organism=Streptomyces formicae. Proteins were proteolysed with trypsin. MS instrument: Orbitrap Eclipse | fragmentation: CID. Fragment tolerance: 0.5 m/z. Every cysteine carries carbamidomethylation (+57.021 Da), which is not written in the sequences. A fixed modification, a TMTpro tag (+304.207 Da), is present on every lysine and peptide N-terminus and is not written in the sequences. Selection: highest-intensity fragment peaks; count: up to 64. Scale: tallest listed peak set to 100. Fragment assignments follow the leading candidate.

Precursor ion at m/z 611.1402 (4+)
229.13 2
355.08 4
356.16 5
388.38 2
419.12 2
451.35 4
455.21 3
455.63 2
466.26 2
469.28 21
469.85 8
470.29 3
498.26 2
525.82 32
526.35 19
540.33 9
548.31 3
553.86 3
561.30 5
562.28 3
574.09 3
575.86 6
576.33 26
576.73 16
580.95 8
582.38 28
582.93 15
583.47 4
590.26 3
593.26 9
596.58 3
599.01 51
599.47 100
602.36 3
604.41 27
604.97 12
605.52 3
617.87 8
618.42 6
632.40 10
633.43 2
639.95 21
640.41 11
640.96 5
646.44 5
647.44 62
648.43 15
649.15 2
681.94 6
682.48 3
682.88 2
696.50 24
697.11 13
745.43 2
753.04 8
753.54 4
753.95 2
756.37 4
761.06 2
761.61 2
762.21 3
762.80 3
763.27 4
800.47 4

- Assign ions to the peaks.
  451.35 -> y1 | 647.44 -> y3 | 540.33 -> y4++ | 639.95 -> y7++ | 696.50 -> y8++ | 753.04 -> y9++ | 632.40 -> b3 | 800.47 -> b5 | 469.28 -> b6++ | 525.82 -> b7++ | 582.38 -> b8++ | 646.44 -> b10++ | 681.94 -> b11++ | 599.47 -> b12+++ | 633.43 -> b3 isotope | 648.43 -> y3 isotope

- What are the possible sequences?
  DLVPAHLLAGAKPVK
Posterior probability: 0.99

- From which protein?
  Histidine phosphatase family protein (KY5_4587, A0A291QDS7), residues 208 to 222 (other genes whose proteins hold it: 1).

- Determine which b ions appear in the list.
  b3, b5, b6, b7, b8, b10, b11 and b12.